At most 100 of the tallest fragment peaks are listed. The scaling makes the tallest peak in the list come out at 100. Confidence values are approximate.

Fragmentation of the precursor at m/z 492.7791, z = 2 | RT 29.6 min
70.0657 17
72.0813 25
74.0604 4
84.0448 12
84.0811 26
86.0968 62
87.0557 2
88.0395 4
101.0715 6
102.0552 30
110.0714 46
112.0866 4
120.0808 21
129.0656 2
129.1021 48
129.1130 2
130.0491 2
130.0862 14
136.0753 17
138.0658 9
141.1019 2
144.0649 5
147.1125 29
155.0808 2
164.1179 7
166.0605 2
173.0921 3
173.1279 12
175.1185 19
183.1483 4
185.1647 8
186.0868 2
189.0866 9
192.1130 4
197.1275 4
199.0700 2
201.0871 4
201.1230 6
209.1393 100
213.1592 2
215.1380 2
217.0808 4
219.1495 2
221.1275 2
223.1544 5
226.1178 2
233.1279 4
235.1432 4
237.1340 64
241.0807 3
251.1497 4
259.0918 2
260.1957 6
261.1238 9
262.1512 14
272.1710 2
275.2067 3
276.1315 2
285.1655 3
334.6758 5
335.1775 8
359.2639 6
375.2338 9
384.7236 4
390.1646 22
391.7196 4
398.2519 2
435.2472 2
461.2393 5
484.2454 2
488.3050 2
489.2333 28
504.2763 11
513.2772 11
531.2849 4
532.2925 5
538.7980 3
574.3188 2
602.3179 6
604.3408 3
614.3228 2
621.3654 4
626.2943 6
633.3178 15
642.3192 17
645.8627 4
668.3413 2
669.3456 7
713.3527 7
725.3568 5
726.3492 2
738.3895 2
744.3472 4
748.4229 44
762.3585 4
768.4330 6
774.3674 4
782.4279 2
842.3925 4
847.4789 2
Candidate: HVPYEVIK
ID confidence: 99%
Modified residues: none
Elemental formula: C47H73N11O12
Calculated monoisotopic mass: 983.5440 Da
Share of listed intensity explained: 65%
Bond coverage: 6 of 7
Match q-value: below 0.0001
Source protein: Uncharacterized protein (100122712, A0A7M6W8H2)
Protein positions: 64-71
Precursor neutral mass: 983.544 Da
Residues whose order the peaks leave open: P3-Y4
What each peak is: {"imm(P)": 70.0657, "imm(V)": 72.0813, "imm(E-H2O)": 84.0448, "imm(K-NH3)": 84.0811, "imm(L/I)": 86.0968, "imm(E)": 102.0552, "imm(H)": 110.0714, "y1-H2O": 129.1021, "y1-NH3": 130.0862, "imm(Y)": 136.0753, "y1": 147.1125, "VI-CO internal": 185.1647, "VP internal": 197.1275, "a2": 209.1393, "VI internal": 213.1592, "PY-CO internal": 233.1279, "b2": 237.1340, "y2": 260.1957, "PY internal": 261.1238, "y3": 359.2639, "PYE internal": 390.1646, "y4": 488.3050, "VPYE internal": 489.2333, "PYEVI internal": 602.3179, "b5": 626.2943, "b6": 725.3568, "y6": 748.4229, "y7": 847.4789}

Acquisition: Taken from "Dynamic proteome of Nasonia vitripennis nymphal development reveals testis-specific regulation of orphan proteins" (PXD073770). Material from Nasonia vitripennis was analysed. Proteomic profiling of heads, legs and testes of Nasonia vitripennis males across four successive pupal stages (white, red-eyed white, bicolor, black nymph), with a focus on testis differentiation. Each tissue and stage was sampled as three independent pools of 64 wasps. Digestion: trypsin. Acquired on Q Exactive HF.